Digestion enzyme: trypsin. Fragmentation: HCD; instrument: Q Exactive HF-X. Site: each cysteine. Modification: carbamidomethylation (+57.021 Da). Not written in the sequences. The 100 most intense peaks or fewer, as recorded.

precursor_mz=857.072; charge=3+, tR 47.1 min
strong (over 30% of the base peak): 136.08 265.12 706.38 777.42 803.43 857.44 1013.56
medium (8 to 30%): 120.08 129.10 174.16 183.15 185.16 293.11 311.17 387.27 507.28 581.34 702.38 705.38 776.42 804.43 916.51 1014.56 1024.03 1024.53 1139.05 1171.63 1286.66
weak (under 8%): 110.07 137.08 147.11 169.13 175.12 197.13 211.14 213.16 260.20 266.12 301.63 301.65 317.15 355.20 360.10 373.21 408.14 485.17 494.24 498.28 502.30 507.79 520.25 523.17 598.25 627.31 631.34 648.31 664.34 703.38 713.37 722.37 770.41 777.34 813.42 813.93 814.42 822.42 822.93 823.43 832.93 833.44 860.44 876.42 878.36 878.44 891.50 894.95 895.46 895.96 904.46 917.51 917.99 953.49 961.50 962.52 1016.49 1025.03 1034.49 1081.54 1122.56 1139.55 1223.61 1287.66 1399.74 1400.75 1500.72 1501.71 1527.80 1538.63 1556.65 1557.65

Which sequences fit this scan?
  YEDDPDGLHQLDGTPLTAEDIVR, probability 99%

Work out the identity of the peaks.
175.12 is y1, 387.27 is y3, 502.30 is y4, 631.34 is y5, 702.38 is y6, 803.43 is y7, 916.51 is y8, 1013.56 is y9, 507.28 is y9++, 1171.63 is y11, 1286.66 is y12, 1399.74 is y13, 1527.80 is y14, 832.93 is y15++, 917.99 is y17++, 1024.03 is y19++, 1081.54 is y20++, 1139.05 is y21++, 293.11 is b2, 408.14 is b3, 523.17 is b4, 1556.65 is b14, 498.28 is y9-H2O++, 1538.63 is b14-H2O, 265.12 is a2, 183.15 is PL-CO internal, 185.16 is IV-CO internal, 211.14 is PL internal, 213.16 is IV internal, 266.12 is HQ internal, 360.10 is EDD internal, 494.24 is HQLD internal, 520.25 is PDGLH internal, 648.31 is PDGLHQ internal, 110.07 is H immonium, 136.08 is Y immonium, 137.08 is Y immonium isotope, 507.79 is y9++ isotope, 703.38 is y6 isotope, 804.43 is y7 isotope, 833.44 is y15++ isotope, 917.51 is y8 isotope, 1014.56 is y9 isotope, 1024.53 is y19++ isotope, 1025.03 is y19++ 2nd isotope, 1139.55 is y21++ isotope, 1287.66 is y12 isotope, 1400.75 is y13 isotope, 1557.65 is b14 isotope

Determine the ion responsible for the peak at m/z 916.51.
At m/z 916.51 the ion is y8, which denotes the last 8 residues (LTAEDIVR), charge 1+.